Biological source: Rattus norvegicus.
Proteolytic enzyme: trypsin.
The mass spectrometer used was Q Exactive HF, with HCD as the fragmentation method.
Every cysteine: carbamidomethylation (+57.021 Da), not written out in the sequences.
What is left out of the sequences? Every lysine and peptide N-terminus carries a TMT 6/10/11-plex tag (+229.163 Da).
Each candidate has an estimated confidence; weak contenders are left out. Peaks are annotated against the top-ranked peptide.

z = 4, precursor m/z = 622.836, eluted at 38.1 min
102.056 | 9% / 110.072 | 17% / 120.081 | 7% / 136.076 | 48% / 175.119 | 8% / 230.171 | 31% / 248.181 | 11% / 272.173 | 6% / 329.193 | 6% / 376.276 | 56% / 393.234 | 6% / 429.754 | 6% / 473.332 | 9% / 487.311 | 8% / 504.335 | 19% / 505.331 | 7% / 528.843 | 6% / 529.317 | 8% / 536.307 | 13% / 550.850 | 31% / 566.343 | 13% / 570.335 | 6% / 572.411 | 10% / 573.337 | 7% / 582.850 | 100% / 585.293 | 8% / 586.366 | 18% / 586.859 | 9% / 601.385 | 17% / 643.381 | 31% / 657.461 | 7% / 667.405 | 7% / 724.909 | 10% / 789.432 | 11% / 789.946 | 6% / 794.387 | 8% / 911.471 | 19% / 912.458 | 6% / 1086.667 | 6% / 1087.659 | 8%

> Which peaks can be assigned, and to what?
[(102.056, "immonium E"), (136.076, "immonium Y"), (230.171, "tag ion"), (376.276, "y1"), (487.311, "y2-17"), (504.335, "y2"), (528.843, "b5^2"), (586.366, "b6^2"), (643.381, "b7^2"), (667.405, "y3"), (724.909, "b8^2"), (789.432, "b9^2"), (911.471, "y5")]

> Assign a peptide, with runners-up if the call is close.
IKNEIDNYEEDYQK (prob. 99%)

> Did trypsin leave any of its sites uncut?
Missed after K2; count 1.